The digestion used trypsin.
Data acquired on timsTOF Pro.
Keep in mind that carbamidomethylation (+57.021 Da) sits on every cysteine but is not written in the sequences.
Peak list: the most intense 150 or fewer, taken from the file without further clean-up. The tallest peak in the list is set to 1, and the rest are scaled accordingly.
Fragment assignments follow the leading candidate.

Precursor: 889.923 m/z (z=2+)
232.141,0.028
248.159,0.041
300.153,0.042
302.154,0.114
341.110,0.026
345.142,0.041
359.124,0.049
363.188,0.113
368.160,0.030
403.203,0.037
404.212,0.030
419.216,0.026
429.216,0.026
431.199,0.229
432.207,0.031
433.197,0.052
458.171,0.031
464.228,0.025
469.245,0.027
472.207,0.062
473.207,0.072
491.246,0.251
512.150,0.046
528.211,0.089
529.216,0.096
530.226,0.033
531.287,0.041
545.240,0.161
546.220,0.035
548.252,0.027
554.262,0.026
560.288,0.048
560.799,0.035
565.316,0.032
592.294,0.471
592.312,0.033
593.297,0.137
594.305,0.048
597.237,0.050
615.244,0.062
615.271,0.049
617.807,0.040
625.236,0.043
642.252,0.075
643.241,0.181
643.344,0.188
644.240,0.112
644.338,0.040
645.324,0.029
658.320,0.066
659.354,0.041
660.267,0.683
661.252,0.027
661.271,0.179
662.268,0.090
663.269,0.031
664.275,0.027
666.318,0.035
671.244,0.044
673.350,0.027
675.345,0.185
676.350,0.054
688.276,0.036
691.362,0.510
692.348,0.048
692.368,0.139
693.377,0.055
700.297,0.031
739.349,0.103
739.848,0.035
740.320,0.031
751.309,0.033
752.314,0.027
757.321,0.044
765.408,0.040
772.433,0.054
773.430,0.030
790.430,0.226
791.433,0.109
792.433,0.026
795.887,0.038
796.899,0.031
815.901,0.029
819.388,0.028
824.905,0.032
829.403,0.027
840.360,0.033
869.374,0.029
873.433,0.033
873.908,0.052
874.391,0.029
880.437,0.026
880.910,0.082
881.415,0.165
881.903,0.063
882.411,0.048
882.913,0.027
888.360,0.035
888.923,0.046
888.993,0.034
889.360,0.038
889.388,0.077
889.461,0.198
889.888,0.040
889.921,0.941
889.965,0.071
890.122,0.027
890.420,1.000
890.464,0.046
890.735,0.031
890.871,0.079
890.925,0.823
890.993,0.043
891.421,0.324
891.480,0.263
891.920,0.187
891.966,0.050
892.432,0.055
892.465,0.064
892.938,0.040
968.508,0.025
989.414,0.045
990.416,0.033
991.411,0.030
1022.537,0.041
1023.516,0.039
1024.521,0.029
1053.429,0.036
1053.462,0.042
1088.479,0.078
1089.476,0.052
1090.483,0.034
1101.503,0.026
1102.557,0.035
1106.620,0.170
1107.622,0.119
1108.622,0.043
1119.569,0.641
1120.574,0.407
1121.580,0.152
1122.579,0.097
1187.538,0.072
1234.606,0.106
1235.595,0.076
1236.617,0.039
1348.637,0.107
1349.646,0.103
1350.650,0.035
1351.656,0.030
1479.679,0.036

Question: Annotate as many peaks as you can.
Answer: 248.159 y2; 363.188 y3; 491.246 y4; 592.294 y5; 691.362 y6; 790.430 y7; 1022.537 y9; 1119.569 y10; 560.288 y10 2+; 1234.606 y11; 617.807 y11 2+; 1348.637 y12; 739.349 y13 2+; 795.887 y14 2+; 302.154 b3; 431.199 b4; 545.240 b5; 660.267 b6; 757.321 b7; 989.414 b9; 1088.479 b10; 1187.538 b11; 673.350 y6-H2O; 772.433 y7-H2O; 1102.557 y10-NH3; 666.318 y12-NH3 2+; 815.901 y15-NH3 2+; 528.211 b5-NH3; 642.252 b6-H2O; 643.241 b6-NH3; 403.203 a4; 880.910 parent-H2O 2+; 881.415 parent-NH3 2+; 889.921 parent 2+; 300.153 int. GLE; 345.142 int. TQD; 429.216 int. PMTV; 458.171 int. NDPM; 472.207 int. LEND; 593.297 y5 13C; 594.305 y5 13C2; 644.240 b6-NH3 13C; 661.271 b6 13C; 662.268 b6 13C2; 663.269 b6 13C3; 692.368 y6 13C; 693.377 y6 13C2; 739.848 y13 2+ 13C; 773.430 y7-H2O 13C; 791.433 y7 13C; 792.433 y7 13C2; 890.420 parent 2+ 13C; 990.416 b9 13C; 991.411 b9 13C2; 1089.476 b10 13C; 1090.483 b10 13C2; 1120.574 y10 13C; 1121.580 y10 13C2; 1122.579 y10 13C3; 1349.646 y12 13C; 1350.650 y12 13C2; 1351.656 y12 13C3

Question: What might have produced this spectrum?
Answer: MGLENDPMTVVTQDTK
Probability: 99%

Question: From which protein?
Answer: Glucose-methanol-choline oxidoreductase N-terminal domain-containing protein (EDS130_LOCUS38339, A0A815NF59, Adineta ricciae), residues 538 to 553; number of other genes with the same peptide: 1.

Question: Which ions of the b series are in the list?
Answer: b3, b4, b5, b6, b7, b9, b10 and b11.

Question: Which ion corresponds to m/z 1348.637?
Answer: The peak at m/z 1348.637 is the ion y12, which here means the last 12 residues (NDPMTVVTQDTK), charge 1+.